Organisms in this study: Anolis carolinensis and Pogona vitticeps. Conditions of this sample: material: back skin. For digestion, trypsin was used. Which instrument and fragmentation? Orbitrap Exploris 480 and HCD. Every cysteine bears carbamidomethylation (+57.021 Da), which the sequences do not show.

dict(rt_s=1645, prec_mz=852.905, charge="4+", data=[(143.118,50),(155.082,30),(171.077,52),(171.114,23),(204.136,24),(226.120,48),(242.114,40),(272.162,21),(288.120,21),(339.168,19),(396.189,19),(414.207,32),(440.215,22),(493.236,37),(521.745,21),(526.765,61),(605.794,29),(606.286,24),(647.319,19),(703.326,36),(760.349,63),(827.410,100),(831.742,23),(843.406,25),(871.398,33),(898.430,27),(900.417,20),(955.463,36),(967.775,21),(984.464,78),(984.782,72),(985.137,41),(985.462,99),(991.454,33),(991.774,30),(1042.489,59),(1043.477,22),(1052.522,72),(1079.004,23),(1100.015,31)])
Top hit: GLTGEP[Oxidation]GPAGSKGETGSKGEP[Oxidation]GSAGPAGPQGPSGEEGK - 0.25
Labelled peaks: a2 at 143.118 | int GP at 155.082 | int P[Oxidation]G at 171.077 | b2 at 171.114 | y2 at 204.136 | int PQ at 226.120 | int GPS at 242.114 | b3 at 272.162 | int TGE at 288.120 | int P[Oxidation]GPA at 339.168 | int P[Oxidation]GPAG at 396.189 | b5-H2O at 440.215 | y10^2 at 493.236 | y11^2 at 521.745 | y13^2 at 605.794 | y7 at 703.326 | y8 at 760.349 | b20-H2O^2 at 898.430 | y21^2 at 955.463 | y33^3 at 984.464 | y10 at 985.462 | y11 at 1042.489 | b25^2 at 1100.015